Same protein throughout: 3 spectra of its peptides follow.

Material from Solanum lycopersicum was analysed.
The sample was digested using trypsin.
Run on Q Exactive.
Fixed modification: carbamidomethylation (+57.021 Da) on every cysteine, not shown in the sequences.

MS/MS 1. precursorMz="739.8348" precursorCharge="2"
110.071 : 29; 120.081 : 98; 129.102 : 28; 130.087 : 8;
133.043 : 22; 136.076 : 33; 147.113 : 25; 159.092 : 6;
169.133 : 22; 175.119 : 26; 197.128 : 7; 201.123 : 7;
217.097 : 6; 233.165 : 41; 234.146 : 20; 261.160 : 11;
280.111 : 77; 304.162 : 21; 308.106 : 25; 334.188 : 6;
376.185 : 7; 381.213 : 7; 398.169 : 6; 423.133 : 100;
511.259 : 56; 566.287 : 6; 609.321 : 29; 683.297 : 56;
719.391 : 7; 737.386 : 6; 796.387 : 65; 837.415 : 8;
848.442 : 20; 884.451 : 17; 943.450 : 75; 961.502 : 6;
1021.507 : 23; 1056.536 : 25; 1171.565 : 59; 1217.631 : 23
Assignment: CFDLFISYEER
P(correct): 99%
Could also be: nothing close
Fragment matches:
- 120.08: F immonium
- 133.04: a1
- 136.08: Y immonium
- 175.12: y1
- 201.12: int(IS)
- 233.17: int(LF-CO)
- 261.16: int(LF)
- 280.11: a2
- 304.16: y2
- 308.11: b2
- 376.19: int(FDL)
- 423.13: b3
- 511.26: int(FISY)
- 796.39: y6
- 943.45: y7
- 1056.54: y8
- 1171.57: y9

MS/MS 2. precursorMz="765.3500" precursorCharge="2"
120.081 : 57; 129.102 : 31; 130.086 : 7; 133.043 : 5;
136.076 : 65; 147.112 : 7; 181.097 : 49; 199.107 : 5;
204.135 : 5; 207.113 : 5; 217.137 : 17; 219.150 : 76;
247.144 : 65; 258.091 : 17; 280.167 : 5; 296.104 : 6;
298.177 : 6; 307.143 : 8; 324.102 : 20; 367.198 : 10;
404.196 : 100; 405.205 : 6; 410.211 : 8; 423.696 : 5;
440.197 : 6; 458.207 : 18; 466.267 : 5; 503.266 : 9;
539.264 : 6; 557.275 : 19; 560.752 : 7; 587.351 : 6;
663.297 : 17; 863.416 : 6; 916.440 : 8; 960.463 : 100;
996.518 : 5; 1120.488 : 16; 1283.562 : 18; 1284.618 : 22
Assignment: FVYCPSLCVPCK
P(correct): 99%
Could also be: nothing close
Fragment matches:
- 120.08: F immonium
- 129.10: y1-H2O
- 130.09: y1-NH3
- 133.04: C(cam) immonium
- 136.08: Y immonium
- 147.11: y1
- 219.15: a2
- 247.14: b2
- 258.09: int(CP)
- 280.17: int(PSL-H2O)
- 298.18: int(PSL)
- 307.14: y2
- 324.10: int(YC)
- 404.20: y3
- 410.21: b3
- 423.70: y7-NH3(2+)
- 458.21: int(CPSL)
- 503.27: y4
- 557.28: int(PSLCV)
- 560.75: y9(2+)
- 663.30: y5
- 863.42: y7
- 960.46: y8
- 1120.49: y9
- 1283.56: y10

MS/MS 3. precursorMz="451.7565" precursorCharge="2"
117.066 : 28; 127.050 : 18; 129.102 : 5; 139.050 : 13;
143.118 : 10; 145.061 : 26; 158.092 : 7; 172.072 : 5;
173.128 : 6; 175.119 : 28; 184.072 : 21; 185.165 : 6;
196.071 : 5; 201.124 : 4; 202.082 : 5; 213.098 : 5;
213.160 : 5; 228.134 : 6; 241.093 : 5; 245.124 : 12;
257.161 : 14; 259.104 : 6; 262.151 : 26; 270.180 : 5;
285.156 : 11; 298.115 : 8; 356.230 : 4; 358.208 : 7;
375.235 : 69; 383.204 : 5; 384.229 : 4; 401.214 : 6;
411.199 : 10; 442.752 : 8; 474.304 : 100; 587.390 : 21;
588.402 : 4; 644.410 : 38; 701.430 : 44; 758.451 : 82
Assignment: GSGGGLVLSR
P(correct): 99%
Could also be: nothing close
Fragment matches:
- 117.07: a2
- 127.05: b2-H2O
- 145.06: b2
- 158.09: y1-NH3
- 172.07: int(GGG)
- 173.13: int(LS-CO)
- 175.12: y1
- 184.07: b3-H2O
- 185.17: int(LV-CO)
- 201.12: int(LS)
- 202.08: b3
- 213.16: int(LV)
- 228.13: int(GGL)
- 241.09: b4-H2O
- 245.12: y2-NH3
- 259.10: b4
- 262.15: y2
- 270.18: int(GLV)
- 285.16: int(GGGL)
- 298.12: b5-H2O
- 358.21: y3-NH3
- 375.24: y3
- 411.20: b6-H2O
- 442.75: precursor-H2O(2+)
- 474.30: y4
- 587.39: y5
- 644.41: y6
- 701.43: y7
- 758.45: y8

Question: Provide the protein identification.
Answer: Uncharacterized protein (LOC544001, Q40129).

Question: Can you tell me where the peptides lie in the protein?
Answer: GSGGGLVLSR (66-75), FVYCPSLCVPCK (176-187), CFDLFISYEER (190-200).

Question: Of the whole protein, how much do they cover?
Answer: They cover 33 of 225 residues (15%).